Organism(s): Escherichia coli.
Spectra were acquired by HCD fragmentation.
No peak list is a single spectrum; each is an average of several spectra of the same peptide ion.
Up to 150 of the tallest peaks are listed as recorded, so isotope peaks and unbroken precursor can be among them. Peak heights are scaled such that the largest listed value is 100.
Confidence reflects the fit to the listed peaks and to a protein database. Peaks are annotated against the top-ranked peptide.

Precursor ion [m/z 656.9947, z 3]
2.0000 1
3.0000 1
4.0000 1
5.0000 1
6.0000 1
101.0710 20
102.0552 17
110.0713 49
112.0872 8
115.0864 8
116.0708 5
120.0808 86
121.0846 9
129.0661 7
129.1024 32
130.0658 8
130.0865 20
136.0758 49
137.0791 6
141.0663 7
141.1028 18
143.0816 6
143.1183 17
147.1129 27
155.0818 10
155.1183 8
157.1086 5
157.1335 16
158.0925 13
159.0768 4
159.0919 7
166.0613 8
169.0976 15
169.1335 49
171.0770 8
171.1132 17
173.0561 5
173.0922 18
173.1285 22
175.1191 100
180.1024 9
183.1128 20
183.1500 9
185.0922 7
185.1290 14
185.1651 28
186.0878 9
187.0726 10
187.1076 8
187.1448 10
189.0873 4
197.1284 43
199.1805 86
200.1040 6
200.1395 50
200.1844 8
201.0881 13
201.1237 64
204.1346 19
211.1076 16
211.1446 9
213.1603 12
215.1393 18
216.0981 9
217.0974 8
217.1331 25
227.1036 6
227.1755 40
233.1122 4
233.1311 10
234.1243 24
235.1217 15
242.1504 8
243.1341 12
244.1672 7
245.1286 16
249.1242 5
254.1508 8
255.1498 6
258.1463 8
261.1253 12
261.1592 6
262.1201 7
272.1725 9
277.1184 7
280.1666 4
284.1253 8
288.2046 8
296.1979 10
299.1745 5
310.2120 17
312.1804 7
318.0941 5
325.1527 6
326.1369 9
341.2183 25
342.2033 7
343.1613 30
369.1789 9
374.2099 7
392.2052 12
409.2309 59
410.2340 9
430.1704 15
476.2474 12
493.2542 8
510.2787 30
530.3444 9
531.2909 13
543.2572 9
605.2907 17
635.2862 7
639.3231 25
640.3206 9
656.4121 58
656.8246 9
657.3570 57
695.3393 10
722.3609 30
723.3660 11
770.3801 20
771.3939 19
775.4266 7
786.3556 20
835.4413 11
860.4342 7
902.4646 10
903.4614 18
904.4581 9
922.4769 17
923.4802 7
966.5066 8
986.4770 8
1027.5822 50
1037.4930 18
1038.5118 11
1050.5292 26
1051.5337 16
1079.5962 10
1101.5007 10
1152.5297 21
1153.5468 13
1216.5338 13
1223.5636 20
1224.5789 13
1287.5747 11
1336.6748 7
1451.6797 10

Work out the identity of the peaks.
175.1191 is y1, 312.1804 is y2, 409.2309 is y3, 510.2787 is y4, 639.3231 is y5, 786.3556 is y6, 986.4770 is y8, 1101.5007 is y9, 1216.5338 is y10, 1287.5747 is y11, 227.1755 is b2, 341.2183 is b3, 157.1086 is y1-H2O, 158.0925 is y1-NH3, 392.2052 is y3-NH3, 493.2542 is y4-NH3, 722.3609 is y6-CH4SO, 835.4413 is y7-CH4SO, 922.4769 is y8-CH4SO, 1037.4930 is y9-CH4SO, 1152.5297 is y10-CH4SO, 1223.5636 is y11-CH4SO, 635.2862 is y11-H2O^2+, 1451.6797 is y13-CH4SO, 199.1805 is a2, 318.0941 is internal-DDS, 342.2033 is internal-LDL, 343.1613 is internal-NLD, 102.0552 is E immonium, 110.0713 is H immonium, 112.0872 is R-NH3 immonium, 200.1844 is a2 isotope, 410.2340 is y3 isotope, 640.3206 is y5 isotope, 723.3660 is y6-CH4SO isotope, 923.4802 is y8-CH4SO isotope, 1038.5118 is y9-CH4SO isotope, 1153.5468 is y10-CH4SO isotope, 1224.5789 is y11-CH4SO isotope

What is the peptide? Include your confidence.
LLNLDLADDSLM[+15.9949]ETPHR
Estimated probability: 99%

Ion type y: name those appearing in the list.
y1, y2, y3, y4, y5, y6, y8, y9, y10 and y11.